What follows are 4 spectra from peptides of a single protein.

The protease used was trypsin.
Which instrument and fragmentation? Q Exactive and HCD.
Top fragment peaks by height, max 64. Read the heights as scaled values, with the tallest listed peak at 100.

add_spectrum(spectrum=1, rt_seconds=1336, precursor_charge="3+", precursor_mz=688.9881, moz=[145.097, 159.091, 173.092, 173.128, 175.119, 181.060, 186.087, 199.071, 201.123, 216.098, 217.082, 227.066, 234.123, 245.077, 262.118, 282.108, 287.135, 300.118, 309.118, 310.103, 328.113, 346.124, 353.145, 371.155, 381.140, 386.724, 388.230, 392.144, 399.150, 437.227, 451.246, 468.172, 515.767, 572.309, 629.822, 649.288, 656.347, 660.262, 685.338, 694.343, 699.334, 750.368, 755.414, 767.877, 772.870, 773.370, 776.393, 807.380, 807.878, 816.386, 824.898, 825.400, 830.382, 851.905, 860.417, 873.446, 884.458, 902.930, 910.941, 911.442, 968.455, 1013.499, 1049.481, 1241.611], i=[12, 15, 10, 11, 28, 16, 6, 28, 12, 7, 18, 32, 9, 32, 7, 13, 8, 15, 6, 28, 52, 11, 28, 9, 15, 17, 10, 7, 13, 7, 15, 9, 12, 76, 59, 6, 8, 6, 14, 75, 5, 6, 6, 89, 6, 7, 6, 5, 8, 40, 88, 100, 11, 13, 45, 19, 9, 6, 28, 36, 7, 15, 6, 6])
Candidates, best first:
1. EDTANFEDIEEVRENVR | confident
Fragment assignments:
ion	m/z
int TA-CO	145.097
int TA	173.092
y1+	175.119
int AN	186.087
a2+	217.082
b2-H2O+	227.066
int NF-CO	234.123
b2+	245.077
int NF	262.118
int TAN	287.135
b3-H2O+	328.113
b3+	346.124
y6++	386.724
y3+	388.230
int FED	392.144
b4-H2O+	399.150
y7++	451.246
y8++	515.767
y9++	572.309
y10++	629.822
y5-NH3+	656.347
b6-H2O+	660.262
y11-H2O++	685.338
y11++	694.343
y6-NH3+	755.414
y12++	767.877
y13-NH3++	816.386
y13++	824.898
y13++ 13C	825.400
y14-NH3++	851.905
y14++	860.417
y7-NH3+	884.458
y15++	910.941
y15++ 13C	911.442
y16++	968.455
y8-NH3+	1013.499
y10-NH3+	1241.611

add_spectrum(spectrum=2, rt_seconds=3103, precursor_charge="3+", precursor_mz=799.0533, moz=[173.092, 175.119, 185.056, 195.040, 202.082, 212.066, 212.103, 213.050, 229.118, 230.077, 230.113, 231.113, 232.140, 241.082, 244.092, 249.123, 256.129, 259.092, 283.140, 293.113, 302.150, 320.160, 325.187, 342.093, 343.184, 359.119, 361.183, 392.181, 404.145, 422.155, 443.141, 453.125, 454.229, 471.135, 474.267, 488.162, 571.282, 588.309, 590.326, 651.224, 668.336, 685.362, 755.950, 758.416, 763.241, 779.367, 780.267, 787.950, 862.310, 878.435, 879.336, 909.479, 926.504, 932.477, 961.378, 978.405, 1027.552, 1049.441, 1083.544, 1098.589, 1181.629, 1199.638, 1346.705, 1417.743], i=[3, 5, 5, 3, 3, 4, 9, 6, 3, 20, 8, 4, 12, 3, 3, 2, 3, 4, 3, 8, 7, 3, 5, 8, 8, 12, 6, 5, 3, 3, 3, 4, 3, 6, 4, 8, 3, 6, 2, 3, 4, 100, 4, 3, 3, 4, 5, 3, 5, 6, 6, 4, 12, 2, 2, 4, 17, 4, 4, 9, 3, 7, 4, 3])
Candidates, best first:
1. DNEEYEVVAFTATQIPNIEGR | confident
Fragment assignments:
ion	m/z
int TA	173.092
y1+	175.119
a2+	202.082
b2-H2O+	212.066
int PN	212.103
b2-NH3+	213.050
int EV	229.118
b2+	230.077
int TQ	230.113
int FT-H2O	231.113
y2+	232.140
int EE-H2O	241.082
int NE	244.092
int FT	249.123
int EE	259.092
int EY	293.113
int AFT-H2O	302.150
int AFT	320.160
int IPN	325.187
b3-NH3+	342.093
y6++	343.184
b3+	359.119
y3+	361.183
int YEV	392.181
int EEY-H2O	404.145
int EEY	422.155
int PNIE	454.229
b4-NH3+	471.135
y4+	474.267
b4+	488.162
y5-NH3+	571.282
y5+	588.309
b5+	651.224
y6-NH3+	668.336
y6+	685.362
b6-NH3+	763.241
b6+	780.267
b7-NH3+	862.310
b7+	879.336
y8-NH3+	909.479
y8+	926.504
b8-NH3+	961.378
b8+	978.405
y9+	1027.552
b9+	1049.441
y19++	1083.544
y10+	1098.589
y11-H2O+	1181.629
y11+	1199.638
y12+	1346.705
y13+	1417.743

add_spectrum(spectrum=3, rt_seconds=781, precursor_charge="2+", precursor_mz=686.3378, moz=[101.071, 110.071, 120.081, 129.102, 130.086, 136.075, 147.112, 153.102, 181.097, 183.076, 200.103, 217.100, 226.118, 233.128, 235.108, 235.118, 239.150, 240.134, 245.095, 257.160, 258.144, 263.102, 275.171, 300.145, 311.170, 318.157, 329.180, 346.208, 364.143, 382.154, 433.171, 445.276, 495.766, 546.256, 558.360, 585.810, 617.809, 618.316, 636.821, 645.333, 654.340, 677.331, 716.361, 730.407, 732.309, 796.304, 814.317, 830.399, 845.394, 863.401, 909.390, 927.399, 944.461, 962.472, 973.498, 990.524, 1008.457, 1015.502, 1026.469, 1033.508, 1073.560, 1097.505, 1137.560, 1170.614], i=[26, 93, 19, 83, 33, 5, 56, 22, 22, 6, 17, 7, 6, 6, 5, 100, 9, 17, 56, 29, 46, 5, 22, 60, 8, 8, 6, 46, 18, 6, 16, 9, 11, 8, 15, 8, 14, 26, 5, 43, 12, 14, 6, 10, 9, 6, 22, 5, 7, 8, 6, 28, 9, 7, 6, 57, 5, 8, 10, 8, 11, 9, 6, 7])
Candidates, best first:
1. HPM[+15.9949]PYGDLVAQK | confident
Fragment assignments:
ion	m/z
Imm-Q	101.071
Imm-H	110.071
y1-H2O+	129.102
y1-NH3+	130.086
Imm-Y	136.075
y1+	147.112
int AQ	200.103
int PM[+15.9949]-CO	217.100
b2+	235.118
int PM[+15.9949]	245.095
y2-H2O+	257.160
y2-NH3+	258.144
y2+	275.171
b3-CH4SO+	318.157
y3-NH3+	329.180
y3+	346.208
b3-H2O+	364.143
b3+	382.154
int PYGD	433.171
y4+	445.276
y9++	495.766
int PYGDL	546.256
y5+	558.360
y11-CH4SO++	585.810
y11++	617.809
precursor-CH4SO++	654.340
precursor-H2O++	677.331
y7+	730.407
b7-H2O+	796.304
b7+	814.317
b8-CH4SO+	863.401
b8-H2O+	909.390
b8+	927.399
b9-CH4SO+	962.472
y9-NH3+	973.498
y9+	990.524
b9-H2O+	1008.457
b9+	1026.469
b10-CH4SO+	1033.508
y10-CH4SO+	1073.560
b10+	1097.505
y10+	1137.560
y11-CH4SO+	1170.614

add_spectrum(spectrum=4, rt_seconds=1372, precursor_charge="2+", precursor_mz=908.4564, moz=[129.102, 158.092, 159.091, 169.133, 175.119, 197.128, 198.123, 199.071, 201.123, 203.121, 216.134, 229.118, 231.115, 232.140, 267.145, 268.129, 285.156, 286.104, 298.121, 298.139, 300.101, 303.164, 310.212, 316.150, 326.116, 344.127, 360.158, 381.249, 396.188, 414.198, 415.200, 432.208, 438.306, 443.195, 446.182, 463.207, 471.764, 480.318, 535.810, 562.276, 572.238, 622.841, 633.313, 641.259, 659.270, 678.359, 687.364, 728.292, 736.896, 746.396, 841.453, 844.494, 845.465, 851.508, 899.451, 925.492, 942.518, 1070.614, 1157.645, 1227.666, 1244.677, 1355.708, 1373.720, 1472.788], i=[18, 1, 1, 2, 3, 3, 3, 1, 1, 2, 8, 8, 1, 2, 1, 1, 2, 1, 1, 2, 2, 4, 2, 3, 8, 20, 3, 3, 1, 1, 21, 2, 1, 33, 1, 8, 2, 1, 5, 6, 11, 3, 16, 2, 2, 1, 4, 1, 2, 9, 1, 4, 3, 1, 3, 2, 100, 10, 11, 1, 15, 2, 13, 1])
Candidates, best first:
1. [-17.0265]-QTMVESSKPVIAVC[+57.0215]AGR | confident
Fragment assignments:
ion	m/z
y1-NH3+	158.092
int PV-CO	169.133
y1+	175.119
int PV	197.128
int SK-H2O	198.123
int VE-CO	201.123
int MV-CO	203.121
int SK	216.134
int VE	229.118
int MV	231.115
y2+	232.140
int SSK-H2O	285.156
int VES-H2O	298.139
int SSK	303.164
int PVI	310.212
int VES	316.150
b3-H2O+	326.116
b3+	344.127
int MVE	360.158
int PVIA	381.249
a4+	415.200
int ESSK	432.208
int KPVI	438.306
b4+	443.195
y4-NH3+	446.182
y4+	463.207
y9++	471.764
int PVIAV	480.318
y10++	535.810
y5+	562.276
b5+	572.238
y12++	622.841
y6+	633.313
b6-H2O+	641.259
b6+	659.270
y13-H2O++	678.359
y13++	687.364
b7-H2O+	728.292
y14++	736.896
y7+	746.396
y8+	845.465
precursor-H2O++	899.451
y9-NH3+	925.492
y9+	942.518
y10+	1070.614
y11+	1157.645
y12+	1244.677
y13-H2O+	1355.708
y13+	1373.720
y14+	1472.788

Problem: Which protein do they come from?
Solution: CobW/HypB/UreG nucleotide-binding domain-containing protein (COPRO5265_1089, B5Y9F3, Coprothermobacter proteolyticus).

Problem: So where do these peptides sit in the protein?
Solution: DNEEYEVVAFTATQIPNIEGR (24-44), QTMVESSKPVIAVCAGR (112-128), HPMPYGDLVAQK (156-167), EDTANFEDIEEVRENVR (270-286).

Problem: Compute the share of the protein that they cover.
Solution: The protein has 438 residues and they cover 67 of them (15%).